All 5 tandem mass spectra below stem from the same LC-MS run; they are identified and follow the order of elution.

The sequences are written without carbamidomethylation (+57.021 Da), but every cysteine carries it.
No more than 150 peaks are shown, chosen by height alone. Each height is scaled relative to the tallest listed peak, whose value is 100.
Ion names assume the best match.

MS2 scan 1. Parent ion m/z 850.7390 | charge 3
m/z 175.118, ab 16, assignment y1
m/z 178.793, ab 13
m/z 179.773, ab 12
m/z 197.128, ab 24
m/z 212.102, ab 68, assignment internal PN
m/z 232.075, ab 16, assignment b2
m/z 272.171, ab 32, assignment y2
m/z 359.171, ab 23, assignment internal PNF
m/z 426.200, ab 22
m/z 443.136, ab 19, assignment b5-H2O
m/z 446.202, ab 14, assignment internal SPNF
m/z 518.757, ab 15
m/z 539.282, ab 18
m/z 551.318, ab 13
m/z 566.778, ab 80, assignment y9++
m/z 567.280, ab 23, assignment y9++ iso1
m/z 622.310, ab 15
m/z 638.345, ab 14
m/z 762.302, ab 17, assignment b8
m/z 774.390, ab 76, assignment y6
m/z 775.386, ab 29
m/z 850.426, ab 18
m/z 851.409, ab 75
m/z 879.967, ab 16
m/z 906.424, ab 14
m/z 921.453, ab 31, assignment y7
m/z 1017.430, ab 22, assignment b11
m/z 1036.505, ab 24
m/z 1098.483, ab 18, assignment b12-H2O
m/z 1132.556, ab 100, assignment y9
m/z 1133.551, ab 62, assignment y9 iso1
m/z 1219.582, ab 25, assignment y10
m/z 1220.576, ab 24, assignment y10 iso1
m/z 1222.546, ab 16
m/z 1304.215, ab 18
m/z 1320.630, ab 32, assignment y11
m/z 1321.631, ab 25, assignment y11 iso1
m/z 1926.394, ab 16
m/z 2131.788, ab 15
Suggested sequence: ACGGDLTSPTGVITSPNFPNQYPR isolated at M+1 [good, 90%]
Matched intensity: 65%

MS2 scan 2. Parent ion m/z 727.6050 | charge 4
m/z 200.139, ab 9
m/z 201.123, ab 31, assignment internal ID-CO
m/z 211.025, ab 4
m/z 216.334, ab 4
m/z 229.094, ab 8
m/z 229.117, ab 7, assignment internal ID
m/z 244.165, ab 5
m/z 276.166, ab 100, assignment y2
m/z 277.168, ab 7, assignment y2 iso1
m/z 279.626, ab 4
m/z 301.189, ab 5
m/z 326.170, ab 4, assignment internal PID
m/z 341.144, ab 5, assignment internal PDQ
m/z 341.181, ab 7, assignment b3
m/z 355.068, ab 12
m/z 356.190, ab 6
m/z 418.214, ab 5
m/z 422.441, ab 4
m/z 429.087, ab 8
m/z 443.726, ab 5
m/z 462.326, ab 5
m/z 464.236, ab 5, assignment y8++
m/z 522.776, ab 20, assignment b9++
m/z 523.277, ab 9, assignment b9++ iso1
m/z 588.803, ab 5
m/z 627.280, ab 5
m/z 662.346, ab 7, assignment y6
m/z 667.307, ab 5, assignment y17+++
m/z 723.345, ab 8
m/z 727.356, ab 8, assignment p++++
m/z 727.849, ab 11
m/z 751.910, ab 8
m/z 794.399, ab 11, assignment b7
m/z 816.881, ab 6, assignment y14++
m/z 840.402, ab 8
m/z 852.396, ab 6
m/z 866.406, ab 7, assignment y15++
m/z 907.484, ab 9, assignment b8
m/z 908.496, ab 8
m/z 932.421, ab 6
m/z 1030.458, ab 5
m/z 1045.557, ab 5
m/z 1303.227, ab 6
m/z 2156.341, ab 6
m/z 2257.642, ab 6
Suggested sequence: KPDQPIDLHMVEVMSMQHQTGIDTR isolated at M+1 [good, 90%]
Matched intensity: 58%

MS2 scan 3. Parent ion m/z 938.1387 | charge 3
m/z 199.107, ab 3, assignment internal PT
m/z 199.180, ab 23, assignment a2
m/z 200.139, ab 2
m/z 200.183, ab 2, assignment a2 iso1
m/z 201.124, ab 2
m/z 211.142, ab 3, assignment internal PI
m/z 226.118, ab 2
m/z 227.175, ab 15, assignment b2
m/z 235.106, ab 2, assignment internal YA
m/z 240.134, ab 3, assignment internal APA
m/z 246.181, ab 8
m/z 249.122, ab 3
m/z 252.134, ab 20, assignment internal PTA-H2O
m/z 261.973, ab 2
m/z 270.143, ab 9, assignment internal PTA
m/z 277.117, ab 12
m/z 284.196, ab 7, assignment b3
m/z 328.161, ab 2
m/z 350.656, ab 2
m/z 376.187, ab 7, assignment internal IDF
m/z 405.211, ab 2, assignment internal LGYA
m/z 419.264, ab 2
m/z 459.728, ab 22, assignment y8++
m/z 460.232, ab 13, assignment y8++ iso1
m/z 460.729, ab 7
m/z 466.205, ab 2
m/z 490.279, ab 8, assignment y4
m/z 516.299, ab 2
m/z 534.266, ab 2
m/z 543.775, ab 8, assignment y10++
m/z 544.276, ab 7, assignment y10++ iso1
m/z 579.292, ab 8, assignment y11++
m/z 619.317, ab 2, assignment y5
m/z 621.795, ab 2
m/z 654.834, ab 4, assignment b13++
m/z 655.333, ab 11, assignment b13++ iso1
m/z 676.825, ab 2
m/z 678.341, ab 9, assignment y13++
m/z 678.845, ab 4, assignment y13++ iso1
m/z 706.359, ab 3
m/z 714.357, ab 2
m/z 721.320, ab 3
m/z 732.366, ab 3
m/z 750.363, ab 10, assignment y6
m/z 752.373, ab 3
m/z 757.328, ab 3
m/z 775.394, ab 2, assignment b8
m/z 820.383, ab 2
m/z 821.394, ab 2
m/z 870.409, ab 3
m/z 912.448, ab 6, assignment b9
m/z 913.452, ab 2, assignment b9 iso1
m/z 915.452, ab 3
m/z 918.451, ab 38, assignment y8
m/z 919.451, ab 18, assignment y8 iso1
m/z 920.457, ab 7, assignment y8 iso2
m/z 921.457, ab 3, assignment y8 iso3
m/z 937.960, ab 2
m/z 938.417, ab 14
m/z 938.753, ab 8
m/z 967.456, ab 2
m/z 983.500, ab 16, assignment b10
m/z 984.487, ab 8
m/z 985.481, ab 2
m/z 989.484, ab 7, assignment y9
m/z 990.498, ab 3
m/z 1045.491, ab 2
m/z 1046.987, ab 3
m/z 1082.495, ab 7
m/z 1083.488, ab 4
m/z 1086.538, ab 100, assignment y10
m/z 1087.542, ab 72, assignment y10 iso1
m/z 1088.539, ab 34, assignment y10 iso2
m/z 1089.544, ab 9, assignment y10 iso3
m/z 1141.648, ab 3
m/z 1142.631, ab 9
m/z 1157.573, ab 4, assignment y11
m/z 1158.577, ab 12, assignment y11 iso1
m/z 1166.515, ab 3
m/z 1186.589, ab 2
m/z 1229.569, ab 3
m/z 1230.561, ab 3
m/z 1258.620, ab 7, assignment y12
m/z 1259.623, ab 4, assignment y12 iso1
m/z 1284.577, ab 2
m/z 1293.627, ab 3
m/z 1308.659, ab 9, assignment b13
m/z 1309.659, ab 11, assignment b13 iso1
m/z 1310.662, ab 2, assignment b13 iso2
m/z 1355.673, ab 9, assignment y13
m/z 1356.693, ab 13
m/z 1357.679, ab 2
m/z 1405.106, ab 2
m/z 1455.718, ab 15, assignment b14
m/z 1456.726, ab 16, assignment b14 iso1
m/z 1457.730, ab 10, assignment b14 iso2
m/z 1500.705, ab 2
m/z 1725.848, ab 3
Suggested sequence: ILGYADAAHAPIDFPTAPAPAMELAMR isolated at M+2 [firm, 99%]
Matched intensity: 77%

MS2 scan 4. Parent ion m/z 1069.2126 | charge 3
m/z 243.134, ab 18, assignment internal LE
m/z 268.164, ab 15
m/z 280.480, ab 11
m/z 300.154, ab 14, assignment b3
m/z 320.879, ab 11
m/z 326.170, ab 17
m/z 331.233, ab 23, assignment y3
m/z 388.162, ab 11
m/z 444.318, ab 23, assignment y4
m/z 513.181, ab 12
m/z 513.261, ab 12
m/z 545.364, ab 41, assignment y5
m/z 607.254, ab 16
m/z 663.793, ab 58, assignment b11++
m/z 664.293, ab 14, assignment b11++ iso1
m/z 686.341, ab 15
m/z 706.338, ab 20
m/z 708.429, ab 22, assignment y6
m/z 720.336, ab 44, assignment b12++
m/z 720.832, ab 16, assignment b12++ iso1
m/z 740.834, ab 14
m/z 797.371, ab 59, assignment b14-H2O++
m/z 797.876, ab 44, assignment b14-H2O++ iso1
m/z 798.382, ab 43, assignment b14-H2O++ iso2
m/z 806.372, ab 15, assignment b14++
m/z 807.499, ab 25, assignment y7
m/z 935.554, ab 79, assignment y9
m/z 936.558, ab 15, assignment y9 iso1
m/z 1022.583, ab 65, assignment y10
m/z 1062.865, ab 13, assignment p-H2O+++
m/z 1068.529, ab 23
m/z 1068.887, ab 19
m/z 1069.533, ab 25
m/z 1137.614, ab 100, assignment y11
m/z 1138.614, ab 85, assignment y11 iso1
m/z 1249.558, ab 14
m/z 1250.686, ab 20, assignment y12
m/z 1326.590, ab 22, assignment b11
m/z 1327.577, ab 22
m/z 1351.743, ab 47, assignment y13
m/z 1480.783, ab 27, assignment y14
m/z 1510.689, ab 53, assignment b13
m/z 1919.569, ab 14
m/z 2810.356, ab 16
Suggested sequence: LADLM(+15.99)EEHLEELATIETLDSGAVYTLALK isolated at M+1 [firm, 99%]
Matched intensity: 77%

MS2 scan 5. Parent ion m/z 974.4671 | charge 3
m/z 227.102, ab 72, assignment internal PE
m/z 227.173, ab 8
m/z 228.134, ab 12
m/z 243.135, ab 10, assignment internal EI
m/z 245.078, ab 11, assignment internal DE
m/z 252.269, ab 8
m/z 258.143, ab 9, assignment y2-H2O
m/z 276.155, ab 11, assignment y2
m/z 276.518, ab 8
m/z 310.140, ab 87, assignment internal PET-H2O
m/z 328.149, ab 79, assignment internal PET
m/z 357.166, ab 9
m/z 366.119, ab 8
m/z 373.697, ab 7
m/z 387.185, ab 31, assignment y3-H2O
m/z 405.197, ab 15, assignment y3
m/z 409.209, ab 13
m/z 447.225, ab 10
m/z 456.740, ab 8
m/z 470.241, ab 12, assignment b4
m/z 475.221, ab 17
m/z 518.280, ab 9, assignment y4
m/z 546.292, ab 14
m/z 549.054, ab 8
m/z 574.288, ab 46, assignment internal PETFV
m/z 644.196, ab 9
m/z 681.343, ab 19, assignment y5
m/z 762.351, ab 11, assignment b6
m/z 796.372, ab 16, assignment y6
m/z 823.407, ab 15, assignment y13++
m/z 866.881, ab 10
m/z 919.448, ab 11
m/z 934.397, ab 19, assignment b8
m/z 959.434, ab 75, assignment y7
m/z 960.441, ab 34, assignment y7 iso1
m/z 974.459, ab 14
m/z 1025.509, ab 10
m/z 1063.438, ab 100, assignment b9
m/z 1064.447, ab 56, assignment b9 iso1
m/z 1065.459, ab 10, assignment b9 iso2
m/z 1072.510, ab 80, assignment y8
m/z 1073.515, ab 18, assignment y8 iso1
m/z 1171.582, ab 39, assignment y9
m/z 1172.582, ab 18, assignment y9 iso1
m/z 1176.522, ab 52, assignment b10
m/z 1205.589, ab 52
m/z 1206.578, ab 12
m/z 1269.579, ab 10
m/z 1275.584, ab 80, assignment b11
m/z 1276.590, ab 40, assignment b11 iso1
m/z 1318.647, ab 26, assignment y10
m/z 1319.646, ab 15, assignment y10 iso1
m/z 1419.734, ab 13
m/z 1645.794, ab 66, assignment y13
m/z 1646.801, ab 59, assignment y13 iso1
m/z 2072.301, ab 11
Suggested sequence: IPCVEYGDEIVPETFVIYDYLEEK isolated at M+1 [firm, 99%]
Matched intensity: 81%

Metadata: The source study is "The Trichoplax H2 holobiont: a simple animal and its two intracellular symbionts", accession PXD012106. Sampled organism(s): Trichoplax sp. H2. Digestion of the proteins employed trypsin. Instrument and fragmentation method: Q Exactive, HCD.